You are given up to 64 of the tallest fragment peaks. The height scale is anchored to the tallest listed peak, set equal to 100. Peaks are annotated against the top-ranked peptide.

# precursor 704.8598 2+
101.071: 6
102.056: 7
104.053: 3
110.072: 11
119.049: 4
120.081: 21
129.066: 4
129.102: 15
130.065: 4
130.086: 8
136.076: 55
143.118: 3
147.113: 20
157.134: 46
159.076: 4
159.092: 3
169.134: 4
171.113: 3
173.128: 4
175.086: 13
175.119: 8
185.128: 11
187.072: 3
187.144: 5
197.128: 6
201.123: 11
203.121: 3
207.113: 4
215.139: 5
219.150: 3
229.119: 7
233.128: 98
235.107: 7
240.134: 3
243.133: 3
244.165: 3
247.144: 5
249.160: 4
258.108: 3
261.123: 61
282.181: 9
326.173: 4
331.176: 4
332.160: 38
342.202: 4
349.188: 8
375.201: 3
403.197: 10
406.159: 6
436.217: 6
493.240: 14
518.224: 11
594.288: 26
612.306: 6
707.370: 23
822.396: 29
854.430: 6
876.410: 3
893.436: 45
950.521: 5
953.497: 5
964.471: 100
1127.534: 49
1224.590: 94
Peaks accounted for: 147.113 = y1; 349.188 = y2; 436.217 = y3; 493.240 = y4; 594.288 = y5; 707.370 = y6; 822.396 = y7; 893.436 = y8; 964.471 = y9; 1127.534 = y10; 1224.590 = y11; 185.128 = b2; 282.181 = b3; 129.102 = y1-18; 130.086 = y1-17; 331.176 = y2-18; 332.160 = y2-17; 876.410 = y8-17; 157.134 = a2; 159.076 = int TG; 187.072 = int AD; 187.144 = int LT-28; 197.128 = int LT-18; 201.123 = int DL-28; 207.113 = int YA-28; 215.139 = int LT; 229.119 = int DL; 233.128 = int PY-28; 235.107 = int YA; 258.108 = int AAD; 261.123 = int PY; 403.197 = int PYAA; 518.224 = int PYAAD; 136.076 = imm Y; 159.092 = imm W
Candidate: ALPYAADLTGSW[Oxidation]K, probable, 90%
Modified residues: oxidation on W12
Monoisotopic mass: 1407.7034 Da
Error: +1.1 ppm
Bond coverage: 11 of 12
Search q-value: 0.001
Source protein: Apolipoprotein Bb, tandem duplicate 1 isoform X1 (apobb.1, A0A8M2B7H0)
Precursor neutral mass: 1407.705 Da
Order not shown by the fragments: A1-L2

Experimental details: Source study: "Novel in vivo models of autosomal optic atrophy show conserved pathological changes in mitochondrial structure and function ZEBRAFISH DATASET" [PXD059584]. The sample was prepared from Danio rerio. Conditions of this sample: material: larval heads. Digest: trypsin. Mass spectrometer used: Q Exactive. Peaks come from MaxQuant's processed lists, in which most multiply charged fragments are given as 1+.